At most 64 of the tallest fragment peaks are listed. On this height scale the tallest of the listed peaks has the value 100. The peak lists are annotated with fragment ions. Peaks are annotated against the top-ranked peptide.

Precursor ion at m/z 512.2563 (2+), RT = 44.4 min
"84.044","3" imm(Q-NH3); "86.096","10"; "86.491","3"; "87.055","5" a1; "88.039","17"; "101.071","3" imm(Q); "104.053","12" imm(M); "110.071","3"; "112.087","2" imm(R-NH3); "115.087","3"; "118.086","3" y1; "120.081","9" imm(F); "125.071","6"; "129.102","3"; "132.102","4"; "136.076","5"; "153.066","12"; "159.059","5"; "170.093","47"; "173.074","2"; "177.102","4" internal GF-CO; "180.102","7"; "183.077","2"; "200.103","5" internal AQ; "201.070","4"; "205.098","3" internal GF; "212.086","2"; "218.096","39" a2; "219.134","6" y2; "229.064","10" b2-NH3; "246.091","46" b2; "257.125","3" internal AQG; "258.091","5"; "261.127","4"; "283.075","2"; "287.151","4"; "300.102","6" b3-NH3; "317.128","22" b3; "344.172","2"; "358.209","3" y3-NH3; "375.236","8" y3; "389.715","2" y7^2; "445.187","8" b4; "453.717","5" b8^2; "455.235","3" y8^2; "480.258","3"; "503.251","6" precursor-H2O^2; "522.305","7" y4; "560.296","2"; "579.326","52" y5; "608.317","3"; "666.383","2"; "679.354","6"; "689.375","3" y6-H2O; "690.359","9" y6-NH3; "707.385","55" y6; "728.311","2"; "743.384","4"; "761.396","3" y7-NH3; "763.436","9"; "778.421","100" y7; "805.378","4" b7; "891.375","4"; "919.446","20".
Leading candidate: NMAQGFRTV
Reliability: almost certain
Elemental formula: C43H70N14O13S; Monoisotopic mass: 1022.4967 Da; Bonds covered: 8 of 8; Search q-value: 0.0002; Source protein: 2'-5'-oligoadenylate synthase 3 (OAS3, Q9Y6K5); Position in protein: 650-658; Taxon: Homo sapiens; Order not shown by the fragments: none

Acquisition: Sample from Homo sapiens. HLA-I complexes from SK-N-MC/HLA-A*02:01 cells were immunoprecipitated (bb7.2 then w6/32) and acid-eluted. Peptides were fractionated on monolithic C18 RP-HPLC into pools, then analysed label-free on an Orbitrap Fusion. Sample conditions: run type: fraction series; strain: SK-N-MC expressing HLA-A*02:01; material: cells; health: Ewing sarcoma; treatment: interferon gamma; dose: 100 IU/mL; time: 24 h; extract: HLA class I peptides (bb7.2 immunoprecipitation); fraction: 6. Keep in mind that nobody digested this sample with a protease before measuring it. Instrument used: Orbitrap Fusion. Fragmentation used: HCD.